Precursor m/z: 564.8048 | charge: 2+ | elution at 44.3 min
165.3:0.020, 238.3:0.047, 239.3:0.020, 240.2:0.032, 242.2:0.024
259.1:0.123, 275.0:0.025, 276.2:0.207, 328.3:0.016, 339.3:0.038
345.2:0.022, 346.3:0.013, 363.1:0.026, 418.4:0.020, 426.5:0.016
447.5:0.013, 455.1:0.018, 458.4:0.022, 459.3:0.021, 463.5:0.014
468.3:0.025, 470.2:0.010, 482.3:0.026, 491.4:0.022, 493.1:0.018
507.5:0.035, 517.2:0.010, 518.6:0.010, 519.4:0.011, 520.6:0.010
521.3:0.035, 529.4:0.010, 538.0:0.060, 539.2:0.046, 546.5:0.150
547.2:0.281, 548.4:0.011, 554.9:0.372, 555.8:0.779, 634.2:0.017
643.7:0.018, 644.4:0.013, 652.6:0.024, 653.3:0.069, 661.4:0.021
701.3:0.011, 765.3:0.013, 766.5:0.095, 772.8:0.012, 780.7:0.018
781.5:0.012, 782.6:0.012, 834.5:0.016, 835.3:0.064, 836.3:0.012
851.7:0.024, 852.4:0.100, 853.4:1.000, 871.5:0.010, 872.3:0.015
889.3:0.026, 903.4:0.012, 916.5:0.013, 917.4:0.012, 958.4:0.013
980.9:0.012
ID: FQSLNAEVSK[+6.0201]
Conf.: almost certain, 99%
Modifications: a heavy SILAC label on K10
Chemical formula: C43[13C]6H79N13O17
Calculated monoisotopic mass: 1127.5918 Da
Error: +2.9 ppm
Matched intensity: 59%
Protein: Leukocyte elastase inhibitor A (Serpinb1a, Q9D154)
Order not fixed by the main ion series: N5-A6, S9-K10
Explained peaks: 240.2 = y2; 339.3 = y3; 468.3 = y4; 653.3 = y6; 766.5 = y7; 853.4 = y8; 491.4 = y9++; 276.2 = b2; 363.1 = b3; 661.4 = b6; 889.3 = b8; 521.3 = y5-H2O; 259.1 = b2-NH3; 345.2 = b3-H2O; 458.4 = b4-H2O; 555.8 = parent-H2O++

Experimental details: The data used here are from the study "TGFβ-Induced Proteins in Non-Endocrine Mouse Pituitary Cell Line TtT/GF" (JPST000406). The analysed material came from Mus musculus. Protein cleavage by trypsin. Instrument used: LTQ Orbitrap. Fragment tolerance: 0.5 m/z.